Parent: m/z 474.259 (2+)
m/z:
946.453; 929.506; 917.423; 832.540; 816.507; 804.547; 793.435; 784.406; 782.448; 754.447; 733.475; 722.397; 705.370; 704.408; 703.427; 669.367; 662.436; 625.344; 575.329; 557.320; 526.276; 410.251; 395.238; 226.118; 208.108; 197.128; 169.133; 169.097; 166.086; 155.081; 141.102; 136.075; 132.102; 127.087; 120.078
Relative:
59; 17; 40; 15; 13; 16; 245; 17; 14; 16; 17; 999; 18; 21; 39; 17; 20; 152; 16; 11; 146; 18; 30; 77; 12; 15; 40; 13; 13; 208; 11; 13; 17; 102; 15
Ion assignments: 120.078 is immonium F; 127.087 is a2; 141.102 is int(PA-CO); 155.081 is b2; 166.086 is y1; 169.097 is int(PA); 169.133 is int(PV-CO); 197.128 is int(PV); 208.108 is b3-H2O; 226.118 is b3; 410.251 is int(PVGR); 526.276 is y4; 557.320 is int(PVGRF); 625.344 is y5; 705.370 is y6-NH3; 722.397 is y6; 793.435 is y7
Putative peptide: GPAPVGRFF
Chance of being right: 99%
Modifications: none
Chemical formula: C46H66N12O10
Share of listed intensity explained: 84%
Bonds covered: 5 of 8
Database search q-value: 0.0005
From protein: Ribonuclease H2 subunit C (RNASEH2C, Q8TDP1)
Protein positions: 40-48
Neutral mass: 946.503 Da
Order not shown by the fragments: G1-P2, G6-F8

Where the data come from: Source organism: Homo sapiens. Conditions of this sample: strain: C1R.B*07:02; material: B-lymphoblastoid cells; genotype: transfected with HLA-B*07:02; treatment: uninfected; extract: HLA class I peptides immunopurified with W6/32 antibody; fraction: pool 2. Enzyme field: none; sample not digested. Acquisition instrument: Q Exactive.